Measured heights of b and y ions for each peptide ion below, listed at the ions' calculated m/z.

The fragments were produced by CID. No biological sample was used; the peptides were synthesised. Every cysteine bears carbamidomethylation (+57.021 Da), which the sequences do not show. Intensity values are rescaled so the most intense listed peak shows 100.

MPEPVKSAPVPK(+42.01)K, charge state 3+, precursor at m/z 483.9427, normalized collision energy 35
1. 229.101 / 2 b2
2. 305.700 / 16 y5(2+)
3. 341.683 / 1 b6(2+)
4. 358.143 / 8 b3
5. 385.199 / 2 b7(2+)
6. 414.271 / 23 y3
7. 420.718 / 15 b8(2+)
8. 448.782 / 1 y8(2+)
9. 469.244 / 2 b9(2+)
10. 513.340 / 2 y4
11. 518.778 / 4 b10(2+)
12. 546.842 / 15 y10(2+)
13. 554.264 / 6 b5
14. 610.392 / 25 y5
15. 611.364 / 20 y11(2+)
16. 652.358 / 2 b12(2+)
17. 659.890 / 100 y12(2+)
18. 681.429 / 1 y6
19. 682.359 / 6 b6
20. 768.461 / 1 y7
21. 769.391 / 1 b7
22. 840.428 / 6 b8

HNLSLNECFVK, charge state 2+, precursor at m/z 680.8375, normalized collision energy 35
1. 246.181 / 4 y2
2. 252.109 / 33 b2
3. 365.193 / 11 b3
4. 393.250 / 4 y3
5. 404.701 / 3 b7(2+)
6. 452.225 / 5 b4
7. 484.716 / 2 b8(2+)
8. 553.280 / 20 y4
9. 558.251 / 3 b9(2+)
10. 565.309 / 7 b5
11. 612.308 / 5 y10(2+)
12. 796.366 / 23 y6
13. 808.395 / 13 b7
14. 909.450 / 22 y7
15. 968.425 / 10 b8
16. 996.482 / 87 y8
17. 1109.566 / 100 y9
18. 1115.494 / 17 b9
19. 1214.562 / 21 b10
20. 1223.609 / 69 y10

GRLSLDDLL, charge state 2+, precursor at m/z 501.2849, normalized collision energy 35
1. 245.186 / 5 y2
2. 327.214 / 1 b3
3. 360.213 / 2 y3
4. 379.196 / 4 b7(2+)
5. 414.246 / 3 b4
6. 435.738 / 100 b8(2+)
7. 472.774 / 4 y8(2+)
8. 475.240 / 3 y4
9. 527.330 / 4 b5
10. 588.324 / 1 y5
11. 642.357 / 5 b6
12. 757.384 / 13 b7
13. 788.440 / 1 y7
14. 870.468 / 52 b8

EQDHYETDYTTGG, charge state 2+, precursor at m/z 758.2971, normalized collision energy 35
1. 234.108 / 10 y3
2. 335.156 / 10 y4
3. 498.219 / 10 y5
4. 510.194 / 3 b4
5. 572.233 / 3 y10(2+)
6. 591.223 / 7 b9(2+)
7. 613.246 / 10 y6
8. 629.747 / 3 y11(2+)
9. 641.747 / 26 b10(2+)
10. 673.258 / 7 b5
11. 692.270 / 100 b11(2+)
12. 693.776 / 12 y12(2+)
13. 714.294 / 23 y7
14. 720.781 / 29 b12(2+)
15. 802.300 / 11 b6
16. 843.337 / 3 y8
17. 903.348 / 14 b7
18. 1006.400 / 4 y9
19. 1018.375 / 12 b8
20. 1181.438 / 32 b9
21. 1258.486 / 1 y11
22. 1282.486 / 47 b10

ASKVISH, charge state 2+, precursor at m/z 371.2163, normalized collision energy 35
1. 156.077 / 69 y1
2. 159.076 / 9 b2
3. 228.134 / 1 y4(2+)
4. 243.109 / 41 y2
5. 287.171 / 12 b3
6. 292.182 / 96 y5(2+)
7. 335.698 / 68 y6(2+)
8. 356.193 / 71 y3
9. 386.240 / 36 b4
10. 455.261 / 100 y4
11. 499.324 / 19 b5
12. 583.356 / 33 y5
13. 586.356 / 29 b6
14. 670.388 / 6 y6

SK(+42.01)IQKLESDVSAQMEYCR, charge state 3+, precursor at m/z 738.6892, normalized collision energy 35
1. 258.145 / 8 b2
2. 314.131 / 3 y4(2+)
3. 335.150 / 14 y2
4. 371.229 / 7 b3
5. 379.652 / 2 y5(2+)
6. 435.258 / 10 b7(2+)
7. 443.681 / 10 y6(2+)
8. 478.774 / 10 b8(2+)
9. 498.213 / 55 y3
10. 499.287 / 15 b4
11. 522.716 / 30 y8(2+)
12. 536.288 / 31 b9(2+)
13. 572.250 / 17 y9(2+)
14. 585.822 / 28 b10(2+)
15. 627.255 / 72 y4
16. 629.338 / 36 b11(2+)
17. 664.856 / 29 b12(2+)
18. 673.279 / 25 y11(2+)
19. 728.886 / 100 b13(2+)
20. 758.296 / 57 y5
21. 794.343 / 76 y13(2+)
22. 858.927 / 89 b15(2+)
23. 869.509 / 24 b7
24. 886.355 / 46 y6
25. 922.419 / 22 y15(2+)
26. 940.459 / 32 b16(2+)
27. 956.541 / 8 b8
28. 957.392 / 31 y7
29. 978.961 / 7 y16(2+)
30. 1020.474 / 41 b17(2+)
31. 1044.424 / 43 y8
32. 1064.014 / 2 y17(2+)
33. 1071.568 / 9 b9
34. 1143.492 / 6 y9
35. 1170.636 / 21 b10
36. 1257.668 / 5 b11
37. 1258.519 / 6 y10
38. 1328.706 / 6 b12
39. 1345.551 / 1 y11

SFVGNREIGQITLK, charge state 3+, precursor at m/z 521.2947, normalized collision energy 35
1. 235.108 / 13 b2
2. 334.176 / 4 b3
3. 386.750 / 1 y7(2+)
4. 395.696 / 2 b7(2+)
5. 452.238 / 5 b8(2+)
6. 586.343 / 3 y10(2+)
7. 614.854 / 40 y11(2+)
8. 651.844 / 1 b12(2+)
9. 659.409 / 6 y6
10. 664.388 / 100 y12(2+)
11. 772.493 / 2 y7

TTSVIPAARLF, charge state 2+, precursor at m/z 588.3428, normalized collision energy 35
1. 203.103 / 2 b2
2. 279.170 / 1 y2
3. 337.703 / 1 y6(2+)
4. 389.203 / 8 b4
5. 435.271 / 3 y3
6. 449.261 / 2 b9(2+)
7. 487.295 / 3 y9(2+)
8. 502.287 / 35 b5
9. 506.309 / 7 y4
10. 674.398 / 100 y6
11. 741.414 / 2 b8
12. 787.482 / 16 y7
13. 886.551 / 2 y8
14. 897.515 / 2 b9
15. 973.583 / 6 y9

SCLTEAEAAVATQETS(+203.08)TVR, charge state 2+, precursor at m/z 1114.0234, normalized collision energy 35
1. 375.235 / 8 y3
2. 462.202 / 40 b4
3. 591.244 / 2 b5
4. 598.294 / 2 y9(2+)
5. 662.281 / 6 b6
6. 665.346 / 6 y4
7. 683.346 / 2 y11(2+)
8. 718.865 / 1 y12(2+)
9. 783.386 / 2 y13(2+)
10. 791.324 / 7 b7
11. 818.905 / 3 y14(2+)
12. 862.361 / 14 b8
13. 883.426 / 1 y15(2+)
14. 895.437 / 4 y6
15. 933.398 / 25 b9
16. 990.492 / 13 y17(2+)
17. 1032.467 / 100 b10
18. 1070.507 / 20 y18(2+)
19. 1103.504 / 19 b11
20. 1124.543 / 8 y8
21. 1195.580 / 8 y9
22. 1204.551 / 18 b12
23. 1294.649 / 8 y10
24. 1332.610 / 16 b13
25. 1365.686 / 5 y11
26. 1461.653 / 14 b14
27. 1562.700 / 32 b15